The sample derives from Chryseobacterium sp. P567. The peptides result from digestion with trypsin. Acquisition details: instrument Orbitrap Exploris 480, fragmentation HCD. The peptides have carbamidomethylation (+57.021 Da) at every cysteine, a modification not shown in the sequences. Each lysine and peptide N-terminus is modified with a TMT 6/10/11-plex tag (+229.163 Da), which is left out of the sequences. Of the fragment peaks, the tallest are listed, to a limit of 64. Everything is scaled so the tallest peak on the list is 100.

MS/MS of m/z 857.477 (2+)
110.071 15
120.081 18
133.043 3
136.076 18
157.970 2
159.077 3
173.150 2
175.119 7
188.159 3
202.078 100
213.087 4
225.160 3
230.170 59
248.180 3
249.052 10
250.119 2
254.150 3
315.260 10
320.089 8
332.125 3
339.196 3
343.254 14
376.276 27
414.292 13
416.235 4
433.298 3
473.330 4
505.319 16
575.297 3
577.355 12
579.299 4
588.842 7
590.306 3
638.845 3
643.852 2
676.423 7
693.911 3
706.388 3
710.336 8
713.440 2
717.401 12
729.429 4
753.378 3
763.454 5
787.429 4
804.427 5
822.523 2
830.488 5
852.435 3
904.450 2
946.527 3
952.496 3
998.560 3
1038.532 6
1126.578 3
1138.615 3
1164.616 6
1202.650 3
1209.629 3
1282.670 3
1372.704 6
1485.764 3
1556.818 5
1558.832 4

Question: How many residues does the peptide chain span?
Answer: A total of 11 residues.

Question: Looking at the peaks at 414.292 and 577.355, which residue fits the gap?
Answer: A gap of 163.063 fits tyrosine (Y), residue mass 163.063.

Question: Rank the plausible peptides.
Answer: IAYVSFSPDEK
Confidence in the match: 99%
Alternative assignments: none close

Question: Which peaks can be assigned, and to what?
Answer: imm(F) (120.08), imm(Y) (136.08), whole tag (230.17), a1 (315.26), b1 (343.25), y1 (376.28), b2 (414.29), y2 (505.32), b3 (577.36), b4 (676.42), y4 (717.40), b5 (763.45), y5 (804.43), y7 (1038.53), b9 (1209.63)

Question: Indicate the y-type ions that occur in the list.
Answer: y1, y2, y4, y5 and y7.

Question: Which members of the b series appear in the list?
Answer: b1, b2, b3, b4, b5 and b9.

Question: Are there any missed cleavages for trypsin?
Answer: The peptide contains none.